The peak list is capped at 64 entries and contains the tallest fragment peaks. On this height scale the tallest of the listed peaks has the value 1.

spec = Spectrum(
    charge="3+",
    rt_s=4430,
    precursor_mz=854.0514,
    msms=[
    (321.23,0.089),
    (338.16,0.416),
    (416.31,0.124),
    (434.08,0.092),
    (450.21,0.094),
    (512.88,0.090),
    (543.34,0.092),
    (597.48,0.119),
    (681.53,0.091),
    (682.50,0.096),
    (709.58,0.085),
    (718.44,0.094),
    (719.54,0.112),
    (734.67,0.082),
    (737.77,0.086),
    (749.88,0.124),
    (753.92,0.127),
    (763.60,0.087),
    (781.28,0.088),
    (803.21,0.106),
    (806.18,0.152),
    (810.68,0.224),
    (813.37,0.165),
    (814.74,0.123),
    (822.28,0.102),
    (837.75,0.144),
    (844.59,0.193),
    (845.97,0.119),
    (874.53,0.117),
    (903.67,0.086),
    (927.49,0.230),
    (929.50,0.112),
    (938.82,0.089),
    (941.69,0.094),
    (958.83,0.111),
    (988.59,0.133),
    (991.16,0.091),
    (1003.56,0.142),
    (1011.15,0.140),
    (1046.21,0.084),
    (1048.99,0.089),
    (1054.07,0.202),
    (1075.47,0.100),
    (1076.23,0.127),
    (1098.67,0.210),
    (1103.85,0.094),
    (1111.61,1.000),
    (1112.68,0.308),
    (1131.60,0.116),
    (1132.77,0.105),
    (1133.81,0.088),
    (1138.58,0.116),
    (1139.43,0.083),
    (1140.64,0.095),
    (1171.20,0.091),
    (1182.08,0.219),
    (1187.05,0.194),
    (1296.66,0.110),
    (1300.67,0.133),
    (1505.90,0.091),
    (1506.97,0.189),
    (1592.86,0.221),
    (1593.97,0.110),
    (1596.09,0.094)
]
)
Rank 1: SDQSRLDSELKNMQDMVEDYR picked at isotope +1
Conf.: toss-up
Neutral mass: 2559.132 Da (M+1 peak)
Fragment annotation: b19++ = 1111.61; y2 = 338.16; y7 = 927.49; b18++ = 1054.07; y10 = 1300.67; b15++ = 874.53; b10 = 1131.60; b10 13C = 1132.77; y5 = 681.53; y2-NH3 = 321.23

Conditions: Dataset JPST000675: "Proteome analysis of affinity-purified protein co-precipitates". The biological material was derived from Homo sapiens. The sample: strain: HEK293T; material: nucleosome/chromatin fraction; extract: affinity purification. The protein sample was treated with trypsin for digestion. Low-resolution MS/MS; allow 0.5 m/z on fragment masses.